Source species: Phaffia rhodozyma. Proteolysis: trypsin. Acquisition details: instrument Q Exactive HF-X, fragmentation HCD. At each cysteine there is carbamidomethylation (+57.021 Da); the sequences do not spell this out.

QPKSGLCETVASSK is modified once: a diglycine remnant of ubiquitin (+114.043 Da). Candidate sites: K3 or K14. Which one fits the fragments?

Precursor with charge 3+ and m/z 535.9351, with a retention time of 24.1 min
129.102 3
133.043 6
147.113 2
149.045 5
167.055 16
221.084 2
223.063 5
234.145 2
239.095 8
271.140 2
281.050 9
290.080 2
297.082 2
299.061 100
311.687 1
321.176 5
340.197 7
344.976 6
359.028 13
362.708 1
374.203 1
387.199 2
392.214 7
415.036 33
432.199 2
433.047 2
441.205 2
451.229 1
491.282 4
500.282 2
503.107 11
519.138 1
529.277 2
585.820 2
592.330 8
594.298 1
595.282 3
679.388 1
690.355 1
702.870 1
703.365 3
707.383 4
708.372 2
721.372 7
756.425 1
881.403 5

Judged by y(4) at 392.214, y(6) at 592.330 and y(7) at 721.372, the fit is to K3 and not to K14. With the modification at K3, the peptide reads QPK(gg)SGLCETVASSK.

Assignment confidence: almost certain
Assignments:
129.102  y(1)-H2O
133.043  imm(C(cam))
147.113  y(1)
234.145  y(2)
321.176  y(3)
374.203  y(4)-H2O
392.214  y(4)
432.199  y(8)-H2O^2+
441.205  y(8)^2+
451.229  b(3)-NH3
491.282  y(5)
592.330  y(6)
594.298  b(5)-H2O
595.282  b(5)-NH3
703.365  y(7)-H2O
707.383  b(6)-H2O
708.372  b(6)-NH3
721.372  y(7)
881.403  y(8)